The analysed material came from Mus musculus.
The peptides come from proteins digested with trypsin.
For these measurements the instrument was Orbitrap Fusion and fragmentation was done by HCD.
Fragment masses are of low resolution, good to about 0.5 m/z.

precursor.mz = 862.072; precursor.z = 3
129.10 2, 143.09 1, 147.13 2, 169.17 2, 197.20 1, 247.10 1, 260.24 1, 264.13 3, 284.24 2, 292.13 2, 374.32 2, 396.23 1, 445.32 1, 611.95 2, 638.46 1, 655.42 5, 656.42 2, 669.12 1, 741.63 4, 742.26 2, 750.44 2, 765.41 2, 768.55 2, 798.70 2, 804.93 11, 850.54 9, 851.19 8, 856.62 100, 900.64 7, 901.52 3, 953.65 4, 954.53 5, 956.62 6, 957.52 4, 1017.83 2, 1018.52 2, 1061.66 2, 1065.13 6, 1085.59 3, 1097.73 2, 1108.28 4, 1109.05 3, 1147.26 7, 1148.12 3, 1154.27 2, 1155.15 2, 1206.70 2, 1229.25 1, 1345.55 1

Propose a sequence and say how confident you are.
{"QYGSNEGHFNNGGHMADIPLANLK": "confident"}

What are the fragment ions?
| m/z | ion |
|---|---|
| 147.13 | y1 |
| 264.13 | a2 |
| 655.42 | y6 |
| 656.42 | y6+i |
| 768.55 | y7 |
| 856.62 | y16²⁺ |
| 953.65 | y18²⁺ |
| 954.53 | y9 |
| 956.62 | b18-H2O²⁺ |
| 1085.59 | y10 |
| 1147.26 | y22²⁺ |

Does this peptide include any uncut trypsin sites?
Count: 0.

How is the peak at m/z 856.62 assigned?
The m/z 856.62 peak is y16²⁺, meaning the last 16 residues (FNNGGHMADIPLANLK), charge 2+.

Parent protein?
Protocadherin 9 (Pcdh9, F8VPK8), residues 1197 to 1220.